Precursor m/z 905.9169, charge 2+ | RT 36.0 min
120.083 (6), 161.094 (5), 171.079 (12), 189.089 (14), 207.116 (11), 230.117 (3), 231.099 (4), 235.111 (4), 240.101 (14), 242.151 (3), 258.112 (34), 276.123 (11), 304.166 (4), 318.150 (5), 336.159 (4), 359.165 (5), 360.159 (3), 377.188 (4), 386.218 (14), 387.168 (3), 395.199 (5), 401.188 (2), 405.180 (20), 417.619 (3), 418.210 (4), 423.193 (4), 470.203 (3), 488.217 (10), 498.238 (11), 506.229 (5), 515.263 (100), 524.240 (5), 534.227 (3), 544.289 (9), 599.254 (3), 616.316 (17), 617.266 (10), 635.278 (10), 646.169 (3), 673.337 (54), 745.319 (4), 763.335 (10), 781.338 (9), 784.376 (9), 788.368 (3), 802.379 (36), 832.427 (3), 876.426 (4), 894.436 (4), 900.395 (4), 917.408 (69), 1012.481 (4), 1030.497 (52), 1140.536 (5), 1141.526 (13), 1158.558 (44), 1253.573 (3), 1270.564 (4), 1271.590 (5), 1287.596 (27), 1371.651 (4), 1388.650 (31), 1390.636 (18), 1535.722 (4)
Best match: TSSFTEQLDEGTPNRE (confidence 99%)
Calculated monoisotopic mass: 1809.8017 Da
Precursor error: +9.7 ppm
Bonds covered: 13 of 15
Protein match: Golgin subfamily A member 4 (GOLGA4, Q13439)
Species: Homo sapiens
Neutral mass: 1809.819 Da
Order not shown by the fragments: T1-S2, R15-E16
Labelled peaks: 304.166 (y2), 418.210 (y3), 515.263 (y4), 616.316 (y5), 673.337 (y6), 802.379 (y7), 917.408 (y8), 1030.497 (y9), 1158.558 (y10), 1287.596 (y11), 1388.650 (y12), 1535.722 (y13), 189.089 (b2), 276.123 (b3), 423.193 (b4), 524.240 (b5), 781.338 (b7), 894.436 (b8), 401.188 (y3-NH3), 498.238 (y4-NH3), 784.376 (y7-H2O), 1012.481 (y9-H2O), 1140.536 (y10-H2O), 1141.526 (y10-NH3), 1270.564 (y11-NH3), 171.079 (b2-H2O), 258.112 (b3-H2O), 405.180 (b4-H2O), 506.229 (b5-H2O), 635.278 (b6-H2O), 763.335 (b7-H2O), 876.426 (b8-H2O), 161.094 (a2), 395.199 (a4), 207.116 (int SF-CO), 231.099 (int TE), 235.111 (int SF), 242.151 (int QL), 318.150 (int SFT-H2O), 336.159 (int SFT), 120.083 (imm(F))

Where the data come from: The sample analysed here came from Homo sapiens. Fragmentation | HCD.